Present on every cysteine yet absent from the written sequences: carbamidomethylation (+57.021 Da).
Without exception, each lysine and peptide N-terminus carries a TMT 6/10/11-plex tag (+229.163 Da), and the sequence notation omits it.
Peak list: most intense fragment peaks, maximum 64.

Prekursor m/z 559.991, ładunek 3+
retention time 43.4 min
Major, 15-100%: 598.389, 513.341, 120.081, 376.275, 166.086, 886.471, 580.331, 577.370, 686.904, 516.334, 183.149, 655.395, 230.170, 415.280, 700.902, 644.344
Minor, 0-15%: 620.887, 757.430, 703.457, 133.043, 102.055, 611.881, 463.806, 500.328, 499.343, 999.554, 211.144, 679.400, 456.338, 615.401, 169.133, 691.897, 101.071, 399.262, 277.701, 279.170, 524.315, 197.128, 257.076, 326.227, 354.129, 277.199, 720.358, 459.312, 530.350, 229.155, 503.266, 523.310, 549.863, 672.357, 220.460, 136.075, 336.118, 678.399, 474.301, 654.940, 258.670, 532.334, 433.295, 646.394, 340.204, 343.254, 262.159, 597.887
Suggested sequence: VGEEIEIVGM[Oxidation]K
How sure: 0.99
Formula: C68[13C]8H130N14[15N]2O23S
Theoretical neutral mass: 1676.9425 Da
Cleavages seen: 7 of 10
Measured neutral mass: 1676.951 Da
Order not fixed by the main ion series: V1-E4
Peak annotations:
* 376.275 = y1 +K
* 523.310 = y2 +M[Oxidation]
* 262.159 = y2 2+
* 580.331 = y3 +G
* 679.400 = y4 +V
* 340.204 = y4 2+
* 644.344 = b4
* 757.430 = b5 +I
* 886.471 = b6 +E
* 999.554 = b7 +I
* 459.312 = y2-CH4SO
* 516.334 = y3-CH4SO
* 615.401 = y4-CH4SO
* 102.055 = immonium E
* 230.170 = tag ion

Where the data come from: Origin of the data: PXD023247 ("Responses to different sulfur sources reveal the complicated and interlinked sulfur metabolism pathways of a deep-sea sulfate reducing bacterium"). The material is from Oceanidesulfovibrio marinus. Digest: trypsin. For these measurements the instrument was Q Exactive Plus and fragmentation was done by HCD.